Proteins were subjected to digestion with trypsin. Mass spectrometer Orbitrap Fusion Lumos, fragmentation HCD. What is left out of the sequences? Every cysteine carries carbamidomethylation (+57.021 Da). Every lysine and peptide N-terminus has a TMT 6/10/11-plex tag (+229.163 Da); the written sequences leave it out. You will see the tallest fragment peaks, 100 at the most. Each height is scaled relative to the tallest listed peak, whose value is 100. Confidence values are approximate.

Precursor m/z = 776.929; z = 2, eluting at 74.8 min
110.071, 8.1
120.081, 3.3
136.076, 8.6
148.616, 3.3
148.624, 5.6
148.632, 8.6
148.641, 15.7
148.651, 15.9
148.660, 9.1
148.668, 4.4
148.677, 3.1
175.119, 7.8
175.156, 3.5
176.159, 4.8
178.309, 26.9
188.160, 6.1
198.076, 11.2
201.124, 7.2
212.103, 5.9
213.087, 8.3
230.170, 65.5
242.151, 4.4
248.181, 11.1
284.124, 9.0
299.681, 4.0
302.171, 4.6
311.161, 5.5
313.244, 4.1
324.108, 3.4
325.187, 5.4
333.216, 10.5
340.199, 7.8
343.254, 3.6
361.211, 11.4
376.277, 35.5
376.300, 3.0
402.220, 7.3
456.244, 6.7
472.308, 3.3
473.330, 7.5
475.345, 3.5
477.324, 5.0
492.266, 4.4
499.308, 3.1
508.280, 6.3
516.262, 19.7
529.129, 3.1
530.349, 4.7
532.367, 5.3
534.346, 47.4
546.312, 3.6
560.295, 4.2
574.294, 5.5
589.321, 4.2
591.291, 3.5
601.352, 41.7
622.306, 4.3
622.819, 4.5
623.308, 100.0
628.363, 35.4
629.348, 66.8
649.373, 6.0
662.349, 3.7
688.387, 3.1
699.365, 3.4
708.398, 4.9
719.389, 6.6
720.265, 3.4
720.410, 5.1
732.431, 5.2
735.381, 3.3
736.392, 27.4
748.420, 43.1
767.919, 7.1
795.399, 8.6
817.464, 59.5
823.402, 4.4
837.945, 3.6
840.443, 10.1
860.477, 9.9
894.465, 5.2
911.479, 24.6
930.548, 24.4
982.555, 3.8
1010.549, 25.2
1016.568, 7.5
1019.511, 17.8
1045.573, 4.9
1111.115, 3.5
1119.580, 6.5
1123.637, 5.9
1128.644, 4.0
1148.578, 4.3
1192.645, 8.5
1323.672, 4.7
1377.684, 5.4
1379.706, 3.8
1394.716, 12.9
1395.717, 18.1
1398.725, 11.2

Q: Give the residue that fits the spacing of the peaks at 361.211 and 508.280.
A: Peak-to-peak difference 147.069; matches phenylalanine (F), residue mass 147.068.

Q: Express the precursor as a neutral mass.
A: Evaluating 2 × (m/z − 1.00728) gives 1551.843 Da.

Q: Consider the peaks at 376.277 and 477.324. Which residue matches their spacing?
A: Spacing 101.047 -> threonine (T), residue mass 101.048.

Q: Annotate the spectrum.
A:
- 376.277: y1
- 477.324: y2
- 534.346: y3
- 649.373: y4
- 720.410: y5
- 817.464: y6
- 930.548: y7
- 1045.573: y8
- 1192.645: y9
- 361.211: b1
- 508.280: b2
- 623.308: b3
- 736.392: b4
- 1019.511: b7
- 333.216: a1
- 708.398: a4
- 767.919: precursor-H2O^2+
- 284.124: int. PAD
- 120.081: Imm-F
- 230.170: cleaved tag

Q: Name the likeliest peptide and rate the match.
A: MFDIPADGTK (0.99)

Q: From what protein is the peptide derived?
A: Uncharacterized membrane protein At1g16860 (At1g16860, Q9FZ45), residues 51 to 60 (not unique: other genes encoding it, 1).

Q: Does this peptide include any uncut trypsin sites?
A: No missed sites.